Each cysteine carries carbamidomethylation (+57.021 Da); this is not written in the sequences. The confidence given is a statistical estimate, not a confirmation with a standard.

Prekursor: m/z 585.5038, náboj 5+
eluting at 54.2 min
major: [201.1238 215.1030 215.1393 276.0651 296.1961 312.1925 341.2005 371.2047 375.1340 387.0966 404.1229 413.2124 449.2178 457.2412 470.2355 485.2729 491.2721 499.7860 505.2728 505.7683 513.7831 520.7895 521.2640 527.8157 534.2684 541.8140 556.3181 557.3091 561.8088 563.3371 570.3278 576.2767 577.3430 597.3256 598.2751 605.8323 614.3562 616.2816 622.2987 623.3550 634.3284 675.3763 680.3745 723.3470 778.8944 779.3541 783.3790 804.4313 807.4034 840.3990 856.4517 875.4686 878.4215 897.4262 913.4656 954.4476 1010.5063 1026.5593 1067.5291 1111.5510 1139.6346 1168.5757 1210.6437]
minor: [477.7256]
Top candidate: unknown

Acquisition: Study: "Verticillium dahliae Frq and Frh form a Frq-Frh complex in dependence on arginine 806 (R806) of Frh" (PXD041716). The sample is from Verticillium dahliae JR2. Sample conditions: strain: JR2; material: mycelium; medium: simulated xylem medium (liquid); time: 2 days. Digestion enzyme: trypsin. Fragmentation by HCD; spectra measured on Q Exactive HF.